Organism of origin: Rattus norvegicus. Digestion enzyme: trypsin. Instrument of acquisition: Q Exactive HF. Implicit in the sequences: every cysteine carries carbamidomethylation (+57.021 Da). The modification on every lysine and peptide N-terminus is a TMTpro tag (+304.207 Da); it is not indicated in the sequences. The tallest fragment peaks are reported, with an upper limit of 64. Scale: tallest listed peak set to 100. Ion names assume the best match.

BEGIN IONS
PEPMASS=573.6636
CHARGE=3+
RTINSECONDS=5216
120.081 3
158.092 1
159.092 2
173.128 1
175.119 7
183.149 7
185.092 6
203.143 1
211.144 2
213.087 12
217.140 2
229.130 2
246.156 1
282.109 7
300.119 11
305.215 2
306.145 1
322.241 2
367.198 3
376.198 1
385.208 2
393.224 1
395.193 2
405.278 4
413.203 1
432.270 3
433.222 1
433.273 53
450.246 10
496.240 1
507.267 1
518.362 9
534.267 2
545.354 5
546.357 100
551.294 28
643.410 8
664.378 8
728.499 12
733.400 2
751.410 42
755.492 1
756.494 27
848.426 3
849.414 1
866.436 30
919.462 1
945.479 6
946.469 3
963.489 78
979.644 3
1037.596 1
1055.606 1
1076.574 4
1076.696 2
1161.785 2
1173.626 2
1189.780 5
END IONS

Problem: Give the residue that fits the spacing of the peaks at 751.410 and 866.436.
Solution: Measured gap 115.026 versus residue mass 115.027: a match to aspartate (D).

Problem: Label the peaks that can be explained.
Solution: 175.119 = y_1+; 246.156 = y_2+; 393.224 = y_3+; 450.246 = y_4+; 551.294 = y_5+; 664.378 = y_6+; 751.410 = y_7+; 866.436 = y_8+; 963.489 = y_9+; 1076.574 = y_10+; 1173.626 = y_11+; 433.273 = b_1+; 546.357 = b_2+; 643.410 = b_3+; 756.494 = b_4+; 1055.606 = b_7+; 158.092 = y_1-NH3+; 229.130 = y_2-NH3+; 376.198 = y_3-NH3+; 433.222 = y_4-NH3+; 534.267 = y_5-NH3+; 733.400 = y_7-H2O+; 848.426 = y_8-H2O+; 849.414 = y_8-NH3+; 945.479 = y_9-H2O+; 946.469 = y_9-NH3+; 1037.596 = b_7-H2O+; 405.278 = a_1+; 518.362 = a_2+; 728.499 = a_4+; 183.149 = internal LP-CO; 185.092 = internal PD-CO; 211.144 = internal LP; 213.087 = internal PD; 282.109 = internal PDS-H2O; 300.119 = internal PDS; 306.145 = internal TGF; 413.203 = internal LPDS; 120.081 = F immonium; 305.215 = cleaved tag

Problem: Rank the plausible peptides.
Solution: QLPLPDSITGFAR
Match confidence: confident

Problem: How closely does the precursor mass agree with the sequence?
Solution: With a calculated m/z of 573.6635, the error comes to +0.1 ppm.

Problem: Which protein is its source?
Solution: CDGSH iron-sulfur domain-containing protein 2 (Cisd2, A0ABK0LB68), residues 20 to 32.

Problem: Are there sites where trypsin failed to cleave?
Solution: Zero.